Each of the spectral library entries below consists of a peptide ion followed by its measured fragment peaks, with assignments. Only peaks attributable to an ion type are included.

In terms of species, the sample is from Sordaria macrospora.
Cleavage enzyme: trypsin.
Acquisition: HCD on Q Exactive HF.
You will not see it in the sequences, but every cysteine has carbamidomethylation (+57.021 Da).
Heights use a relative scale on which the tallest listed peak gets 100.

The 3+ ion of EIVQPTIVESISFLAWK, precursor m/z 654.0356
BEGIN PEAKS
147.113 [30] (y1+)
159.092 [39] (immonium W)
171.113 [12] (PT-CO internal)
173.129 [34] (SI-CO internal)
181.097 [38] (PT-H2O internal)
199.108 [15] (PT internal)
201.123 [33] (SI internal)
207.112 [16] (SF-CO internal)
215.140 [87] (a2+)
225.124 [7] (b2-H2O+)
228.135 [53] (VQ internal)
229.117 [15] (VE internal)
235.107 [30] (SF internal)
243.135 [54] (b2+)
258.124 [10] (AW internal)
261.160 [9] (FL internal)
294.181 [31] (PTI-H2O internal)
312.192 [15] (PTI internal)
324.192 [34] (b3-H2O+)
333.192 [84] (y2+)
341.217 [12] (IVQ internal)
342.203 [15] (b3+)
348.193 [32] (ISF internal)
404.230 [48] (y3+)
411.258 [9] (PTIV internal)
419.230 [27] (SFLA internal)
452.252 [29] (b4-H2O+)
470.255 [8] (b4+)
517.312 [15] (y4+)
540.301 [11] (y14+++)
650.347 [10] (b6-H2O+)
651.344 [12] (b6-NH3+)
664.378 [30] (y5+)
668.359 [13] (b6+)
751.416 [100] (y6+)
763.433 [10] (b7-H2O+)
781.446 [25] (b7+)
864.493 [10] (y7+)
951.527 [40] (y8+)
1080.562 [28] (y9+)
END PEAKS
P(correct): 99%